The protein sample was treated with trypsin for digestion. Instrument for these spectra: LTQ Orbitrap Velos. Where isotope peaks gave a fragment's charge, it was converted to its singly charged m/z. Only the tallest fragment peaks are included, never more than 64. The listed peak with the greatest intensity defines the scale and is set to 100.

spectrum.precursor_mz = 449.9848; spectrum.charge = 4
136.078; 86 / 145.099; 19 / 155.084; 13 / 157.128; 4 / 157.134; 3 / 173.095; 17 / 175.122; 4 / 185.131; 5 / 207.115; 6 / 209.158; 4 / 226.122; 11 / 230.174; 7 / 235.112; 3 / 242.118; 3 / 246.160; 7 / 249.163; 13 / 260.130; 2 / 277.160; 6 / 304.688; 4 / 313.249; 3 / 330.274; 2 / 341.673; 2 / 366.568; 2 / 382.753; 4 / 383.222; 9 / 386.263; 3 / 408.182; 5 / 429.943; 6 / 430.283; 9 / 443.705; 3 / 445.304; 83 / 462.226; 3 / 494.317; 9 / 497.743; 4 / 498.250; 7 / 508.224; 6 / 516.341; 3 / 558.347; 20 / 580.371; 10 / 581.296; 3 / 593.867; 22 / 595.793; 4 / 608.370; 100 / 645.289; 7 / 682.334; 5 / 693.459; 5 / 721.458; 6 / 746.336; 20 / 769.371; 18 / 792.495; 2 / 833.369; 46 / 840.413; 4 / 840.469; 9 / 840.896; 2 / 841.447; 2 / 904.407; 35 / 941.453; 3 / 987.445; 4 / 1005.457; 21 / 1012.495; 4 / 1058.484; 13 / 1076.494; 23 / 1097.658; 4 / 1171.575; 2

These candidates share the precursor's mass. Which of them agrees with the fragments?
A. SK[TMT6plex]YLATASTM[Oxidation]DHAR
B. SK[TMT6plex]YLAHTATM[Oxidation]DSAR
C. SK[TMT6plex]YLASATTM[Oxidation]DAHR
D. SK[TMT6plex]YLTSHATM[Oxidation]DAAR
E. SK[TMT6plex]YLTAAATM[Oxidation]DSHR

A, i.e. SK[TMT6plex]YLATASTM[Oxidation]DHAR. Count the b and y ions that match: 15 for A, 9 for B, 12 for C, 7 for D and 8 for E.

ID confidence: 0.99
Explained peaks:
608.370,b3+
136.078,imm(Y)
445.304,b2+
833.369,y7+
904.407,y8+
1076.494,y10+
1005.457,y9+
746.336,y6+
145.099,internal-AT-CO
769.371,y7-CH4SO+
173.095,internal-AT
1058.484,y10-H2O+
249.163,internal-YL-CO
155.084,internal-AT-H2O
580.371,a3+
383.222,y3+
246.160,y2+
230.174,intact tag
645.289,y5+
498.250,y4+
721.458,b4+
277.160,internal-YL
682.334,y6-CH4SO+
408.182,y7-H2O++
185.131,internal-LA
693.459,a4+
840.413,y8-CH4SO+
1012.495,y10-CH4SO+
175.122,y1+
987.445,y9-H2O+
304.688,b3++
443.705,y8-H2O++
941.453,y9-CH4SO+
157.134,internal-LA-CO
242.118,internal-TAS-H2O
1171.575,y11-H2O+
260.130,internal-TAS
792.495,b5+